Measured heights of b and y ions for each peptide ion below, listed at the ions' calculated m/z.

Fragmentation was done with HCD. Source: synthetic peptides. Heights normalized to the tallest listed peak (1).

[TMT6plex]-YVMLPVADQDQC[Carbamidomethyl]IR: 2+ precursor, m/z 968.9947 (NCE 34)
175.119,0.210 y1
288.203,0.030 y2
393.234,0.680 b1
448.234,0.020 y3
492.302,0.590 b2
576.292,0.600 y4
623.342,1.000 b3
736.427,0.700 b4
819.378,0.490 y6
932.548,0.080 b6
934.405,0.070 y7
1003.585,0.030 b7
1005.442,0.050 y8
1104.510,0.040 y9
1118.612,0.080 b8
1201.563,0.700 y10
1314.647,0.140 y11
1361.697,0.030 b10
1445.688,0.180 y12
1544.756,0.080 y13

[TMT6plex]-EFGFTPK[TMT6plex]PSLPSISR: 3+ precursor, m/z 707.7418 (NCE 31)
175.119,0.290 y1
262.151,0.040 y2
280.164,0.030 y5(2+)
359.213,0.270 b1
375.235,0.020 y3
428.748,0.020 y8(2+)
506.281,0.110 b2
559.320,0.210 y5
563.303,0.100 b3
607.377,0.020 y9(2+)
633.368,1.000 b7(2+)
655.903,0.700 y10(2+)
681.895,0.010 b8(2+)
706.427,0.130 y11(2+)
710.371,0.160 b4
725.411,0.110 b9(2+)
779.961,0.050 y12(2+)
781.953,0.370 b10(2+)
808.472,0.150 y13(2+)
811.419,0.300 b5
856.489,0.630 y8
873.995,0.140 b12(2+)
882.006,0.340 y14(2+)
930.537,0.090 b13(2+)
974.053,0.240 b14(2+)
1213.747,0.030 y9
1310.799,0.080 y10

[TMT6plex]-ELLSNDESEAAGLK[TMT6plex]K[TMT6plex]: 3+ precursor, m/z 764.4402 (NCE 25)
359.213,0.430 b1
367.270,0.150 y2(2+)
376.276,0.410 y1
423.812,0.150 y3(2+)
452.323,0.570 y4(2+)
472.297,0.380 b2
487.842,0.380 y5(2+)
523.360,0.910 y6(2+)
585.381,0.540 b3
587.882,0.120 y7(2+)
631.398,0.480 y8(2+)
672.413,0.130 b4
695.919,1.000 y9(2+)
733.534,0.240 y2
753.432,0.140 y10(2+)
786.456,0.090 b5
810.454,0.210 y11(2+)
846.618,0.050 y3
853.970,0.590 y12(2+)
901.483,0.440 b6
903.639,0.290 y4
910.512,0.330 y13(2+)
958.522,0.310 b14(2+)
967.054,0.350 y14(2+)
974.676,0.120 y5
1030.525,0.180 b7
1045.713,0.050 y6
1117.557,0.040 b8
1246.600,0.160 b9
1317.637,0.060 b10
1388.674,0.070 b11
1445.696,0.020 b12

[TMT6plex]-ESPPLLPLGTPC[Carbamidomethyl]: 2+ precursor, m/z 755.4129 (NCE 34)
179.048,0.160 y1
276.101,1.000 y2
359.213,0.050 b1
377.149,0.030 y3
446.245,0.120 b2
543.298,0.020 b3
644.307,0.070 y6
753.434,0.280 b5
866.518,0.620 b6
1076.655,0.060 b8
1133.677,0.040 b9
1234.724,0.110 b10

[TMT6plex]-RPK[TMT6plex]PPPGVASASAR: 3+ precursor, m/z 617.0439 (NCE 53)
175.119,0.670 y1
193.639,0.030 b1(2+)
246.156,0.100 y2
333.188,0.070 y3
386.271,1.000 b1
404.225,0.080 y4
408.222,0.040 y9(2+)
420.795,0.100 b3(2+)
456.749,0.080 y10(2+)
469.321,0.130 b4(2+)
483.324,0.310 b2
491.257,0.160 y5
517.847,0.070 b5(2+)
562.294,0.160 y6
566.374,0.060 b6(2+)
594.885,0.340 b7(2+)
644.419,0.090 b8(2+)
661.363,0.050 y7
679.937,0.060 b9(2+)
718.384,0.140 y8
815.437,0.280 y9
912.490,0.160 y10
1009.543,0.190 y11

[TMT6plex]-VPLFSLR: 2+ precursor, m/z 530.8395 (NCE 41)
175.119,0.680 y1
288.203,0.070 y2
329.239,0.830 b1
366.724,0.010 y6(2+)
375.235,0.060 y3
426.291,0.060 b2
522.303,0.090 y4
539.375,0.410 b3
635.388,0.070 y5
686.444,0.210 b4
732.440,1.000 y6
773.476,0.180 b5

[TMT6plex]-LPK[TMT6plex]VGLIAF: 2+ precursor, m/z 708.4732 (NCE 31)
166.086,0.020 y1
237.123,0.020 y2
343.254,0.410 b1
448.820,0.100 b4(2+)
477.331,0.140 b5(2+)
533.873,0.660 b6(2+)
537.350,0.030 y8(2+)
590.415,1.000 b7(2+)
625.934,0.750 b8(2+)
797.565,0.030 b3
896.633,0.020 b4
953.655,0.020 b5
976.639,0.020 y7
1066.739,0.050 b6
1073.692,0.620 y8
1179.823,0.020 b7

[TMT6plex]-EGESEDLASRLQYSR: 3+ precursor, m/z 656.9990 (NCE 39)
175.119,0.540 y1
262.151,0.070 y2
359.213,0.140 b1
411.733,0.020 y6(2+)
416.234,0.050 b2
425.214,0.080 y3
455.249,0.040 y7(2+)
490.767,0.040 y8(2+)
545.277,0.220 b3
547.309,1.000 y9(2+)
553.273,0.100 y4
604.823,0.120 y10(2+)
632.309,0.130 b4
652.320,0.080 b10(2+)
666.357,0.180 y5
708.862,0.020 b11(2+)
712.860,0.070 y12(2+)
761.352,0.140 b5
772.891,0.100 b12(2+)
777.381,0.010 y13(2+)
805.892,0.100 y14(2+)
876.378,0.480 b6
897.939,0.100 b14(2+)
989.462,0.030 b7
1060.500,0.020 b8

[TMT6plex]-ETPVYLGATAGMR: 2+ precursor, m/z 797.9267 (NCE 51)
175.119,0.510 y1
306.159,0.050 y2
359.213,1.000 b1
363.181,0.070 y3
434.218,0.100 y4
460.260,0.480 b2
535.266,0.030 y5
557.313,0.050 b3
606.303,0.020 y6
656.382,0.410 b4
663.324,0.050 y7
776.408,0.040 y8
819.445,0.150 b5
932.529,0.010 b6
939.472,0.020 y9
989.551,0.010 b7
1135.593,0.020 y11

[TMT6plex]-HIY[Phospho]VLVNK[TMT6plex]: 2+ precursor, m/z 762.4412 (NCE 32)
367.229,1.000 b1
376.276,0.540 y1
480.313,0.420 b2
490.319,0.570 y2
589.387,0.260 y3
702.471,0.270 y4
723.343,0.120 b3
801.540,0.180 y5
822.411,0.180 b4
935.495,0.290 b5
1034.564,0.260 b6
1044.569,0.360 y6
1148.607,0.110 b7
1157.653,0.320 y7

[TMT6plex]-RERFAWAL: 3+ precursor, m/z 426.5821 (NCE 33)
132.102,0.656 y1
193.639,0.022 b1(2+)
203.139,0.156 y2
258.161,0.022 b2(2+)
336.211,0.111 b3(2+)
386.271,0.033 b1
389.218,0.745 y3
409.745,0.089 b4(2+)
445.264,0.400 b5(2+)
538.304,1.000 b6(2+)
573.822,0.556 b7(2+)
763.425,0.011 y6
889.521,0.011 b5

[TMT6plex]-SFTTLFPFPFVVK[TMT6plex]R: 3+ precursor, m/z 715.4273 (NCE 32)
175.119,0.240 y1
266.692,0.010 y2(2+)
317.202,0.190 b1
365.760,0.030 y4(2+)
464.271,0.170 b2
487.821,0.670 y6(2+)
532.377,0.020 y2
561.355,0.030 y7(2+)
565.318,0.100 b3
609.882,1.000 y8(2+)
631.445,0.060 y3
666.366,0.400 b4
683.416,0.380 y9(2+)
730.514,0.050 y4
739.958,0.110 y10(2+)
779.450,0.900 b5
790.482,0.130 y11(2+)
841.006,0.180 y12(2+)
877.582,0.090 y5
914.540,0.200 y13(2+)
926.518,0.930 b6
974.635,0.750 y6
985.581,0.230 b13(2+)
1023.571,0.020 b7
1121.703,0.150 y7
1170.640,0.200 b8
1218.756,0.510 y8
1365.824,0.080 y9

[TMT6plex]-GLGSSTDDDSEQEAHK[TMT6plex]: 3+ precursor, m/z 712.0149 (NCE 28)
257.171,0.580 y2(2+)
287.192,0.080 b1
292.690,0.250 y3(2+)
357.211,0.090 y4(2+)
376.276,1.000 y1
400.276,0.160 b2
421.240,0.080 y5(2+)
457.297,0.150 b3
485.761,0.060 y6(2+)
513.335,0.960 y2
529.277,0.180 y7(2+)
544.329,0.300 b4
584.372,0.650 y3
586.791,0.070 y8(2+)
631.361,0.290 b5
644.304,0.060 y9(2+)
701.818,0.010 y10(2+)
713.414,0.410 y4
732.409,0.200 b6
752.342,0.010 y11(2+)
795.858,0.010 y12(2+)
839.374,0.010 y13(2+)
841.473,0.160 y5
847.436,0.350 b7
867.884,0.030 y14(2+)
879.884,0.040 b15(2+)
924.426,0.010 y15(2+)
962.463,0.320 b8
970.516,0.050 y6
1057.548,0.050 y7
1077.490,0.580 b9
1164.522,0.220 b10
1172.574,0.020 y8
1287.601,0.020 y9
1293.564,0.330 b11
1402.628,0.010 y10
1421.623,0.070 b12
1550.666,0.080 b13
1621.703,0.080 b14